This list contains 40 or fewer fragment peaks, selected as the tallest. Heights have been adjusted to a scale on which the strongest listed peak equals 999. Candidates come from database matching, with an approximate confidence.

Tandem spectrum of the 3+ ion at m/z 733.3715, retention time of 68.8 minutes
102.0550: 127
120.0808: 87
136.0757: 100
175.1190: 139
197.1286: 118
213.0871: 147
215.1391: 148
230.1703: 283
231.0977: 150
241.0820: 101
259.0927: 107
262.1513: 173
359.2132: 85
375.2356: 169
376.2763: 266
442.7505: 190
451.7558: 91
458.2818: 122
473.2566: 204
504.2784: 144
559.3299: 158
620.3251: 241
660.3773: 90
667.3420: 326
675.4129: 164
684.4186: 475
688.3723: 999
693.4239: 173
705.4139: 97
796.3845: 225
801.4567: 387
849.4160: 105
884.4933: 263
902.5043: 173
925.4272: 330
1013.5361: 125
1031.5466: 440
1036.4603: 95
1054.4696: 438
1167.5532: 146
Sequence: [+229.1629]-Q[+0.9840]VTEITEIEEEYEISR - 99%
Modified residues: a TMT 6/10/11-plex tag on the N-terminus and deamidation on Q1
Calculated mass: 2197.0841 Da
Precursor error: +3.9 ppm
Explained intensity: 75%
Backbone bonds with an ion: 15 of 15
Protein match: Titin (Ttn, A2ASS6)
Residues: 34029-34044
Neutral mass: 2197.093 Da
Order not shown by the fragments: none
Peak annotations: 102.0550 E immonium, 136.0757 Y immonium, 175.1190 y_1, 197.1286 int(IT-H2O), 213.0871 int(TE-H2O), 215.1391 int(IT), 230.1703 intact tag, 231.0977 int(TE), 241.0820 int(EE-H2O), 259.0927 int(EE), 262.1513 y_2, 359.2132 b_1, 375.2356 y_3, 458.2818 b_2, 504.2784 y_4, 559.3299 b_3, 660.3773 a_4, 667.3420 y_5, 688.3723 b_4, 796.3845 y_6, 801.4567 b_5, 884.4933 b_6-H2O, 902.5043 b_6, 925.4272 y_7, 1013.5361 b_7-H2O, 1031.5466 b_7, 1036.4603 y_8-H2O, 1054.4696 y_8, 1167.5532 y_9

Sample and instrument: The sample analysed here came from Mus musculus. Conditions of this sample: strain: C57BL/6J; material: quadriceps muscle; extract: TiO2 phosphopeptide enrichment (acetyl-lysine flow-through); sex: male; mixed groups: young, aged, aged + Corylin, pooled reference. The peptides come from proteins digested with trypsin. The peptides were measured on Orbitrap Fusion Lumos.